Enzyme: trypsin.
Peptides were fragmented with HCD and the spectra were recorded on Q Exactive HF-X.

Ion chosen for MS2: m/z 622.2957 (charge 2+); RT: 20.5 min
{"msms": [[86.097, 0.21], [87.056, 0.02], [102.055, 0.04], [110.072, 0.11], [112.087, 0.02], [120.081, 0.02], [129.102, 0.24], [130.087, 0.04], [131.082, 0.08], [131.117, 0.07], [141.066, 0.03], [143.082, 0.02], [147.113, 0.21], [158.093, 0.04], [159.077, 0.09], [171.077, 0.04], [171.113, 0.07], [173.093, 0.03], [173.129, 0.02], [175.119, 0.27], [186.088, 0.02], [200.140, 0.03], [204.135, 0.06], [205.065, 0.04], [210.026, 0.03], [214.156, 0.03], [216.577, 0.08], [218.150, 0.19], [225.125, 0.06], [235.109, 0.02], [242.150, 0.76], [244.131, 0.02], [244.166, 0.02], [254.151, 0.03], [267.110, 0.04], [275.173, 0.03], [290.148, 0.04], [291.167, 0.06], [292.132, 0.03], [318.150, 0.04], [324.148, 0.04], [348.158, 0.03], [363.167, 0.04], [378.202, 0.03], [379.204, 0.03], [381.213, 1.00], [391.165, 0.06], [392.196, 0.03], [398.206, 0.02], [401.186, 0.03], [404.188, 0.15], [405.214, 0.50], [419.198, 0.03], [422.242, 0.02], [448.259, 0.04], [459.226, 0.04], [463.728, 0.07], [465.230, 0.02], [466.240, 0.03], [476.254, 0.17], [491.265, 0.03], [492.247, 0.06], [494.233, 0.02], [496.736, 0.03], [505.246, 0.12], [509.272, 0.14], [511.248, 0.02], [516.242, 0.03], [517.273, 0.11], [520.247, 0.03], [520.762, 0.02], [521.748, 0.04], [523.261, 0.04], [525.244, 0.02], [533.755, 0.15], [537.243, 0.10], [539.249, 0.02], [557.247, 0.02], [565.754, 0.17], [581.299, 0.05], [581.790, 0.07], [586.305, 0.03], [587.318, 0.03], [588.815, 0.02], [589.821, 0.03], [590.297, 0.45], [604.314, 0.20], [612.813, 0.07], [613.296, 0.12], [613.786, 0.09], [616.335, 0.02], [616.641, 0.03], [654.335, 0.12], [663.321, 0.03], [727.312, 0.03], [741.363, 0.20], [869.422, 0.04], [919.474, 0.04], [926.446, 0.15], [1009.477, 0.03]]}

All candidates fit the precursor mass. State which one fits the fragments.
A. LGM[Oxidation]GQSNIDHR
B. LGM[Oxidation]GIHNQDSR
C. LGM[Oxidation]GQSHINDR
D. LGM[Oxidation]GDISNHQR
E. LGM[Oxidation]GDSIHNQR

Option C. Per candidate, the matched b and y ions number 10 for A, 9 for B, 14 for C, 8 for D and 8 for E.

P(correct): 0.99
Annotated peaks: y1 +R at 175.119, y2 +D at 290.148, y3 +N at 404.188, y4 +I at 517.273, y5 +H at 654.335, y6 +S at 741.363, y7 +Q at 869.422, y8 +G at 926.446, y8^2 at 463.728, y9^2 +M[Oxidation] at 537.243, y10^2 +G at 565.754, b2 +LG at 171.113, b3 +M[Oxidation] at 318.150, b7 at 727.312, y1-NH3 at 158.093, y9-CH4SO at 1009.477, y9-CH4SO^2 at 505.246, y10-CH4SO^2 at 533.755, y10-NH3^2 at 557.247, b3-CH4SO at 254.151, b7-CH4SO at 663.321, precursor-CH4SO^2 at 590.297, precursor-H2O^2 at 613.296, precursor-NH3^2 at 613.786, internal-QSHI at 466.240, imm L/I at 86.097, imm N at 87.056, imm H at 110.072, imm R-NH3 at 112.087